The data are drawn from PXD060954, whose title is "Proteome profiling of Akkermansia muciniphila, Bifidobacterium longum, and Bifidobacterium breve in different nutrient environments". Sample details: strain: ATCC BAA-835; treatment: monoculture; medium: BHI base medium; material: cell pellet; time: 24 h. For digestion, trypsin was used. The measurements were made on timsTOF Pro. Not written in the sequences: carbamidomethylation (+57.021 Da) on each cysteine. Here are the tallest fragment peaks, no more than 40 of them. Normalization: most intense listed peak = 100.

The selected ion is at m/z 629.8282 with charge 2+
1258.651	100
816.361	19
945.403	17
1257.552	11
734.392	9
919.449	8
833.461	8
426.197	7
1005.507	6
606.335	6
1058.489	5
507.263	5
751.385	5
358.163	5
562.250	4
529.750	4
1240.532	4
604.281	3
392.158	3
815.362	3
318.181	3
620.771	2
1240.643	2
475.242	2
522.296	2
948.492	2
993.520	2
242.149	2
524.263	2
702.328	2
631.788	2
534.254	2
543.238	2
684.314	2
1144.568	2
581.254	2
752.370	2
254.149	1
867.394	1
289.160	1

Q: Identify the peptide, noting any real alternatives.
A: PGVGDVQVFGAGR (secure)

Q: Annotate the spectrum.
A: {"254.149": "b3", "426.197": "b5", "507.263": "y5", "606.335": "y6", "734.392": "y7", "833.461": "y8", "948.492": "y9", "1005.507": "y10", "1144.568": "y12-NH3", "1258.651": "precursor"}

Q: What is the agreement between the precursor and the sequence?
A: The calculated m/z equals 629.8306; accordingly, the error equals -3.8 ppm.

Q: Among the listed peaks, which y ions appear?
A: y5, y6, y7, y8, y9 and y10.

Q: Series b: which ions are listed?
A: b3 and b5.